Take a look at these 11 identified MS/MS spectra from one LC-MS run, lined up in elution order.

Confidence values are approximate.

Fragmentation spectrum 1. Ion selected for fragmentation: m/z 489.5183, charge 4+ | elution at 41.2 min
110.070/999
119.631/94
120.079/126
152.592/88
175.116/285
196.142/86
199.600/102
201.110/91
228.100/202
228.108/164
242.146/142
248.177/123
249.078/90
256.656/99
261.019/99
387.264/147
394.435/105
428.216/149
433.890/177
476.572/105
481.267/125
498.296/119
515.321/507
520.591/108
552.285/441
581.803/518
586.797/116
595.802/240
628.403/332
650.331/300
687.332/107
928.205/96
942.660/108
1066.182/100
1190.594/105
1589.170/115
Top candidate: [+229.1629]-NVRDQFNSHIQLVR
Probability: 0.90
Fragment assignments: 175.116 = y1+; 387.264 = y3+; 515.321 = y4+; 628.403 = y5+; 552.285 = b7++; 1190.594 = b8+; 595.802 = b8++; 498.296 = y4-NH3+; 586.797 = b8-H2O++; 242.146 = internal IQ; 110.070 = imm H; 120.079 = imm F

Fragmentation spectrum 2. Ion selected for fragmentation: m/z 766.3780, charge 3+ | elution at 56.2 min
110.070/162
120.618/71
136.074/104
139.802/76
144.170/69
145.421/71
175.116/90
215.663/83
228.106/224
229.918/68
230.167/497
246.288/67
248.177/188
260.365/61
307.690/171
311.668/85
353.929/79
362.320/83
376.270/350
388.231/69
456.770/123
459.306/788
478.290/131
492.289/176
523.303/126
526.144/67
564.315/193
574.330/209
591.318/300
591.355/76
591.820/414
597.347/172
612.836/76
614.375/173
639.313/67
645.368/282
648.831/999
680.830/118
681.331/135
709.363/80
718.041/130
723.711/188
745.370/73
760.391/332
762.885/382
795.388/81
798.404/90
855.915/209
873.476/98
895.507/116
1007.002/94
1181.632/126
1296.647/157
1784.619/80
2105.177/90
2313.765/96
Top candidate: [+229.1629]-LRDLQGAM[+15.9949]DDLDADM[+15.9949]K[+229.1629]
Probability: 0.90
Fragment assignments: 376.270 = y1+; 523.303 = y2+; 709.363 = y4+; 614.375 = b3+; 307.690 = b3++; 456.770 = b6++; 492.289 = b7++; 680.830 = b10++; 459.306 = y2-CH4SO+; 574.330 = y3-CH4SO+; 645.368 = y4-CH4SO+; 760.391 = y5-CH4SO+; 873.476 = y6-CH4SO+; 597.347 = b3-NH3+; 895.507 = b6-NH3+; 1181.632 = b9-CH4SO+; 1296.647 = b10-CH4SO+; 230.167 = cleaved tag; 681.331 = b10++ isotope

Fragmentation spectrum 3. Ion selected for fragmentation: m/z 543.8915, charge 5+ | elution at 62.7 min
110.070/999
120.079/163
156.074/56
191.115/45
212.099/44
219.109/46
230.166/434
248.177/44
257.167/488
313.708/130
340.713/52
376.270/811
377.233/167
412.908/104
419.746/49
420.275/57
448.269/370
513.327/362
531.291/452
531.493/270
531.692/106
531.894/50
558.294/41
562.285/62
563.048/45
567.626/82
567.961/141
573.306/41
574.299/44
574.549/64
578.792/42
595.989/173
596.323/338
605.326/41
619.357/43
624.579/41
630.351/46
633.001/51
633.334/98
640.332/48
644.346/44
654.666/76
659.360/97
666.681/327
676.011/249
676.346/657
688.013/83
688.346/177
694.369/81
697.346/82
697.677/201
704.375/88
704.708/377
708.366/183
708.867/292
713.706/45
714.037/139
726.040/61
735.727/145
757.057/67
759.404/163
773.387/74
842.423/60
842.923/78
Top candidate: [+229.1629]-FAPNQTRELEERIM[+15.9949]ELHK[+229.1629]
Probability: 0.99
Fragment assignments: 376.270 = y1+; 513.327 = y2+; 257.167 = y2++; 313.708 = y3++; 377.233 = b1+; 448.269 = b2+; 659.360 = b4+; 708.366 = b10++; 567.626 = b12+++; 605.326 = b13+++; 697.346 = b15+++; 578.792 = b8-NH3++; 842.423 = b12-NH3++; 420.275 = a2+; 110.070 = imm H; 120.079 = imm F; 230.166 = cleaved tag; 567.961 = b12+++ isotope; 697.677 = b15+++ isotope; 708.867 = b10++ isotope; 842.923 = b12-NH3++ isotope

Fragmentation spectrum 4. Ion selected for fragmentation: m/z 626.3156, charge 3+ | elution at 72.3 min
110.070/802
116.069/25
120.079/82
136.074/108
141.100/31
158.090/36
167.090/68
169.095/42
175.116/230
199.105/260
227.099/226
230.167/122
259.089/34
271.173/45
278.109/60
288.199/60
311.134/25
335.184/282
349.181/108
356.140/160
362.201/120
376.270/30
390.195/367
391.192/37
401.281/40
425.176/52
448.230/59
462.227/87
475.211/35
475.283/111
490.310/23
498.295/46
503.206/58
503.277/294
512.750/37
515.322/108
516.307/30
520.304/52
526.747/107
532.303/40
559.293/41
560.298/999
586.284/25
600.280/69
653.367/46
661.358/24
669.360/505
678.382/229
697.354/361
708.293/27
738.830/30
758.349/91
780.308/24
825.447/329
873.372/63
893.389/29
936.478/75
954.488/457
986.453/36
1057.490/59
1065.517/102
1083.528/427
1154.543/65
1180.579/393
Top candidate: [+229.1629]-C[+57.0215]LGHPEEFYNLLR
Probability: 0.99
Fragment assignments: 175.116 = y1+; 288.199 = y2+; 401.281 = y3+; 515.322 = y4+; 678.382 = y5+; 825.447 = y6+; 954.488 = y7+; 1083.528 = y8+; 1180.579 = y9+; 390.195 = b1+; 503.277 = b2+; 560.298 = b3+; 697.354 = b4+; 349.181 = b4++; 462.227 = b6++; 526.747 = b7++; 600.280 = b8++; 738.830 = b10++; 158.090 = y1-NH3+; 271.173 = y2-NH3+; 498.295 = y4-NH3+; 661.358 = y5-NH3+; 936.478 = y7-H2O+; 1065.517 = y8-H2O+; 362.201 = a1+; 475.283 = a2+; 532.303 = a3+; 669.360 = a4+; 199.105 = internal PE-CO; 227.099 = internal PE; 259.089 = internal EE; 278.109 = internal YN; 311.134 = internal FY; 356.140 = internal PEE; 391.192 = internal YNL; 425.176 = internal FYN; 503.206 = internal PEEF; 780.308 = internal PEEFYN; 110.070 = imm H; 120.079 = imm F; 136.074 = imm Y; 230.167 = cleaved tag

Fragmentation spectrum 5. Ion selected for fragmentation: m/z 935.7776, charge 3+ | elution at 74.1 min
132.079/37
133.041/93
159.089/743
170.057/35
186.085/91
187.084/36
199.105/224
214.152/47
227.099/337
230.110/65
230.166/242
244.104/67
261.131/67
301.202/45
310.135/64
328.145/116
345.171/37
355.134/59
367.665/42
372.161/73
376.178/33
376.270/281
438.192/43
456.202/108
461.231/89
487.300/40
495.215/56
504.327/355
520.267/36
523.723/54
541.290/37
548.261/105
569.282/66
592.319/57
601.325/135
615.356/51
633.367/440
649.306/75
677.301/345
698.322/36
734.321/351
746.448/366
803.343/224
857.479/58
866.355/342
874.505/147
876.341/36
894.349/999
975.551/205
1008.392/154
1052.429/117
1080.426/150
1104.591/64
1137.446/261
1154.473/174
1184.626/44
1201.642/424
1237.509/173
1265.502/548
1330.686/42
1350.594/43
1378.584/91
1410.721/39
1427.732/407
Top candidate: [+229.1629]-AC[+57.0215]SEGC[+57.0215]WGQIPEPETQLEQK[+229.1629]
Probability: 0.99
Fragment assignments: 376.270 = y1+; 504.327 = y2+; 633.367 = y3+; 746.448 = y4+; 874.505 = y5+; 975.551 = y6+; 1104.591 = y7+; 1201.642 = y8+; 601.325 = y8++; 1330.686 = y9+; 1427.732 = y10+; 301.202 = b1+; 461.231 = b2+; 548.261 = b3+; 677.301 = b4+; 734.321 = b5+; 894.349 = b6+; 1080.426 = b7+; 1137.446 = b8+; 1265.502 = b9+; 1378.584 = b10+; 487.300 = y2-NH3+; 615.356 = y3-H2O+; 857.479 = y5-NH3+; 1184.626 = y8-NH3+; 592.319 = y8-H2O++; 876.341 = b6-H2O+; 520.267 = a3+; 649.306 = a4+; 866.355 = a6+; 1052.429 = a7+; 1237.509 = a9+; 1350.594 = a10+; 186.085 = internal GQ; 199.105 = internal PE-CO; 227.099 = internal PE; 230.110 = internal TQ; 244.104 = internal WG; 310.135 = internal PET-H2O; 328.145 = internal PET; 372.161 = internal WGQ; 456.202 = internal PETQ; 569.282 = internal PETQL; 698.322 = internal PETQLE; 133.041 = imm C(cam); 159.089 = imm W; 230.166 = cleaved tag

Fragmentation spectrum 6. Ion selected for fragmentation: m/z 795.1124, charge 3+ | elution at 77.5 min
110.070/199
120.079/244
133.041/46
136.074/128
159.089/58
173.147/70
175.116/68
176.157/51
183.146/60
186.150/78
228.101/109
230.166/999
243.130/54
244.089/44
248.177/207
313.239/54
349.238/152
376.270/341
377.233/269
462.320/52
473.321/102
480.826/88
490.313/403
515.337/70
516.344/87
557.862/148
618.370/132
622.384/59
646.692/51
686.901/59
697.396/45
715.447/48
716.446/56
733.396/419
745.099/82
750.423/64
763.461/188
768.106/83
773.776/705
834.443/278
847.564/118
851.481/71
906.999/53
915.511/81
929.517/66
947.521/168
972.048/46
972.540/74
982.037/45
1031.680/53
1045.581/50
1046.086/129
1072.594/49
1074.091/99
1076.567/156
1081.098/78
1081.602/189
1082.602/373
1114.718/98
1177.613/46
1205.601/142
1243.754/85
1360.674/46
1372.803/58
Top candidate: [+229.1629]-FLQDTIEEM[+15.9949]ALK[+229.1629]NK[+229.1629]
Probability: 0.99
Fragment assignments: 376.270 = y1+; 847.564 = y3+; 480.826 = y4++; 1031.680 = y5+; 516.344 = y5++; 377.233 = b1+; 490.313 = b2+; 618.370 = b3+; 733.396 = b4+; 834.443 = b5+; 947.521 = b6+; 1076.567 = b7+; 1205.601 = b8+; 1114.718 = y6-CH4SO+; 1243.754 = y7-CH4SO+; 1372.803 = y8-CH4SO+; 929.517 = b6-H2O+; 349.238 = a1+; 462.320 = a2+; 1177.613 = a8+; 773.776 = p-CH4SO+++; 120.079 = imm F; 230.166 = cleaved tag

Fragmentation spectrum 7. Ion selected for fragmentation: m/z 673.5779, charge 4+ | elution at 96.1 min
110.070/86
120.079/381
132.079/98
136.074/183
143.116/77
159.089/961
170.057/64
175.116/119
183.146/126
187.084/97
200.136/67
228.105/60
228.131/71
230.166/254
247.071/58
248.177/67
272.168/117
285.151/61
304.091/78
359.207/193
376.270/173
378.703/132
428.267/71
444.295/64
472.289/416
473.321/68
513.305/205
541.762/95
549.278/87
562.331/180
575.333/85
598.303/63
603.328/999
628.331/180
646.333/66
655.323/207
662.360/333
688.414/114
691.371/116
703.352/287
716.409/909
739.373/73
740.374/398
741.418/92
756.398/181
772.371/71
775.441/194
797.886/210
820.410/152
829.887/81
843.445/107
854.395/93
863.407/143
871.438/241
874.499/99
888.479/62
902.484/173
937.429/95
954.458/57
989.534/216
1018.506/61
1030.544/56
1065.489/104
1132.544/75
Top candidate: [+229.1629]-ELMLWMDGINLQM[+15.9949]DAQERPR
Probability: 0.98
Fragment assignments: 175.116 = y1+; 272.168 = y2+; 428.267 = y3+; 756.398 = y6+; 378.703 = y6++; 772.371 = y13++; 829.887 = y14++; 359.207 = b1+; 472.289 = b2+; 603.328 = b3+; 716.409 = b4+; 902.484 = b5+; 739.373 = y6-NH3+; 854.395 = y7-NH3+; 954.458 = y8-CH4SO+; 740.374 = y13-CH4SO++; 797.886 = y14-CH4SO++; 444.295 = a2+; 575.333 = a3+; 688.414 = a4+; 200.136 = internal IN-CO; 228.131 = internal IN; 247.071 = internal MD; 285.151 = internal GIN; 304.091 = internal MDG; 159.089 = imm W; 230.166 = cleaved tag

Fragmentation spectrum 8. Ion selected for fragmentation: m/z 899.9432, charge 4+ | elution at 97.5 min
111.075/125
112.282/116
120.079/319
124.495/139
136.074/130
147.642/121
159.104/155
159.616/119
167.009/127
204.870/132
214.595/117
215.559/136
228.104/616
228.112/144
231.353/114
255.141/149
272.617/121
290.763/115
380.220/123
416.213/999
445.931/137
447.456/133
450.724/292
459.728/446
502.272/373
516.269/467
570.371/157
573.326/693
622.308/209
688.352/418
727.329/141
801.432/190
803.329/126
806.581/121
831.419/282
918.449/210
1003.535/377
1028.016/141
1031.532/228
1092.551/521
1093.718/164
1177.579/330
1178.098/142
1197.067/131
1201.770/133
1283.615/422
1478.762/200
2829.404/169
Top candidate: [+229.1629]-RGSWDSLPDTSSTDRLDSVSIGSFLDTVTPR
Probability: 0.90
Fragment assignments: 573.326 = y5+; 688.352 = y6+; 801.432 = y7+; 1092.551 = y10+; 1478.762 = y14+; 1177.579 = y22++; 1283.615 = y24++; 831.419 = b5+; 416.213 = b5++; 918.449 = b6+; 459.728 = b6++; 1031.532 = b7+; 516.269 = b7++; 622.308 = b9++; 255.141 = y2-NH3+; 450.724 = b6-H2O++; 1003.535 = a7+; 120.079 = imm F

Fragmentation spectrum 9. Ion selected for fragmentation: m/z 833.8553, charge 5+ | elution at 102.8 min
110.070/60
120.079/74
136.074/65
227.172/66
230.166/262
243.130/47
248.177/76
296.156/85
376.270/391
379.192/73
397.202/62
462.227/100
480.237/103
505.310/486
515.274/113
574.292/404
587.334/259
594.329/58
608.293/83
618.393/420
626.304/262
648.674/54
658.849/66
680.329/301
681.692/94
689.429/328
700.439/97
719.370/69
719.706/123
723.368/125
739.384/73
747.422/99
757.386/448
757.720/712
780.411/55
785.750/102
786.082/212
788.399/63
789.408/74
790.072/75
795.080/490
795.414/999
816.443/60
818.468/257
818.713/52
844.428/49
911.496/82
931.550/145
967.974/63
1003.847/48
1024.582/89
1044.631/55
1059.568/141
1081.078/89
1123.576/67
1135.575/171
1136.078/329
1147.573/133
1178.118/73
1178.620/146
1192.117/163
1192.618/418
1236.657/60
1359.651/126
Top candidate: [+229.1629]-YRPLGSEDPDPK[+229.1629]EVNNIPPTTTQILLEALEK[+229.1629]
Probability: 0.90
Fragment assignments: 376.270 = y1+; 505.310 = y2+; 618.393 = y3+; 689.429 = y4+; 818.468 = y5+; 931.550 = y6+; 1044.631 = y7+; 1147.573 = b8+; 574.292 = b8++; 1359.651 = b10+; 680.329 = b10++; 719.370 = b15+++; 1135.575 = b16++; 757.386 = b16+++; 1192.117 = b17++; 795.080 = b17+++; 296.156 = internal PPT; 397.202 = internal PPTT; 626.304 = internal PPTTTQ; 911.496 = internal PK[+229.1629]EVNN; 136.074 = imm Y; 230.166 = cleaved tag; 719.706 = b15+++ isotope; 757.720 = b16+++ isotope; 795.414 = b17+++ isotope; 1136.078 = b16++ isotope; 1192.618 = b17++ isotope

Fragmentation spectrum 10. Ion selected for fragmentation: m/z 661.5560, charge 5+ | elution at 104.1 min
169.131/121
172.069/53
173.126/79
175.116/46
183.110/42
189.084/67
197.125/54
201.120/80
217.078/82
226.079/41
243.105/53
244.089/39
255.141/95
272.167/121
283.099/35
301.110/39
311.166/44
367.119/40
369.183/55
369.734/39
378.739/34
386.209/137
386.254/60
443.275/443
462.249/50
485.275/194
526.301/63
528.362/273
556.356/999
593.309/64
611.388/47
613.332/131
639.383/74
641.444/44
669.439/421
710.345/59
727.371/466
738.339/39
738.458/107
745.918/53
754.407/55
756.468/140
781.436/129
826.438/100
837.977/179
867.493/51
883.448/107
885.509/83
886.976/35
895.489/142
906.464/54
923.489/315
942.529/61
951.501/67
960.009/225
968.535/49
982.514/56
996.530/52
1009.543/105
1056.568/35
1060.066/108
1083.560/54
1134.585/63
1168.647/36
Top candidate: [+229.1629]-GVGIISEGNETVEDIAARLNIPVNQVNPR
Probability: 0.99
Fragment assignments: 175.116 = y1+; 272.167 = y2+; 386.209 = y3+; 485.275 = y4+; 613.332 = y5+; 727.371 = y6+; 826.438 = y7+; 923.489 = y8+; 462.249 = y8++; 745.918 = y13++; 781.436 = y14++; 837.977 = y15++; 895.489 = y16++; 960.009 = y17++; 1009.543 = y18++; 1060.066 = y19++; 386.254 = b2+; 443.275 = b3+; 556.356 = b4+; 669.439 = b5+; 756.468 = b6+; 885.509 = b7+; 942.529 = b8+; 1056.568 = b9+; 1134.585 = b20++; 255.141 = y2-NH3+; 369.183 = y3-NH3+; 710.345 = y6-NH3+; 906.464 = y8-NH3+; 886.976 = y16-NH3++; 951.501 = y17-NH3++; 738.458 = b6-H2O+; 867.493 = b7-H2O+; 528.362 = a4+; 641.444 = a5+; 169.131 = internal PV-CO; 172.069 = internal GN; 173.126 = internal IS-CO; 183.110 = internal IS-H2O; 189.084 = internal SE-CO; 197.125 = internal PV; 201.120 = internal IS; 217.078 = internal SE; 226.079 = internal NE-H2O; 243.105 = internal NQ; 244.089 = internal NE; 283.099 = internal EGN-H2O; 301.110 = internal EGN; 311.166 = internal PVN

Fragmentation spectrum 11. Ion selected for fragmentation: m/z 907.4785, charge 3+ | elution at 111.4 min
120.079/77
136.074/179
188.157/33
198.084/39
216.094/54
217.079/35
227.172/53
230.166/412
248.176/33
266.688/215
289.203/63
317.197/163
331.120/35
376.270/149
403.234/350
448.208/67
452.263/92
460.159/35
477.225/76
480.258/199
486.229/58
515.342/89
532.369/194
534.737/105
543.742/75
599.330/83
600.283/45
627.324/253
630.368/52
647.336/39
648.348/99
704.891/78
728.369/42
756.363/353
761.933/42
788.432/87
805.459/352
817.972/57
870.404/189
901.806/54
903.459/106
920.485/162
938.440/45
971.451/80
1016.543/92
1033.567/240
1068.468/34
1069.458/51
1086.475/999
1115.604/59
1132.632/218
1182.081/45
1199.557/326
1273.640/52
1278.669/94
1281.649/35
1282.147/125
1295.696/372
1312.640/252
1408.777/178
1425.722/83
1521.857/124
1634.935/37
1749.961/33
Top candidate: [+229.1629]-SYFENTDILIYVIDSADRK[+229.1629]
Probability: 0.99
Fragment assignments: 376.270 = y1+; 532.369 = y2+; 266.688 = y2++; 805.459 = y5+; 403.234 = y5++; 920.485 = y6+; 1033.567 = y7+; 1132.632 = y8+; 1295.696 = y9+; 648.348 = y9++; 1408.777 = y10+; 704.891 = y10++; 1521.857 = y11+; 1634.935 = y12+; 817.972 = y12++; 1749.961 = y13+; 317.197 = b1+; 480.258 = b2+; 627.324 = b3+; 756.363 = b4+; 870.404 = b5+; 971.451 = b6+; 1086.475 = b7+; 1199.557 = b8+; 1312.640 = b9+; 1425.722 = b10+; 515.342 = y2-NH3+; 630.368 = y3-NH3+; 788.432 = y5-NH3+; 903.459 = y6-NH3+; 1016.543 = y7-NH3+; 1115.604 = y8-NH3+; 1278.669 = y9-NH3+; 1068.468 = b7-H2O+; 1069.458 = b7-NH3+; 289.203 = a1+; 452.263 = a2+; 599.330 = a3+; 728.369 = a4+; 901.806 = p-NH3+++; 198.084 = internal NT-H2O; 216.094 = internal NT; 217.079 = internal TD; 227.172 = internal IL; 331.120 = internal NTD; 460.159 = internal ENTD; 120.079 = imm F; 136.074 = imm Y; 230.166 = cleaved tag

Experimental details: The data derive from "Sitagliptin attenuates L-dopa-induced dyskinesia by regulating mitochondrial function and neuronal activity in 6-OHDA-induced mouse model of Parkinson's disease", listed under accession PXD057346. Organism: Mus musculus. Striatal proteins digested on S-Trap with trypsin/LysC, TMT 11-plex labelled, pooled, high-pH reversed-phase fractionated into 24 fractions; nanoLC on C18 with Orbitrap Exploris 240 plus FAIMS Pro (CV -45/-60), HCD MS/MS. Recorded for this sample: run type: fraction series; material: striatum; mixed conditions: vehicle + L-dopa and sitagliptin + L-dopa; fraction: fraction 07. Peptides were generated by digestion with trypsin. Note that the data were acquired on Orbitrap Exploris 240 with HCD fragmentation.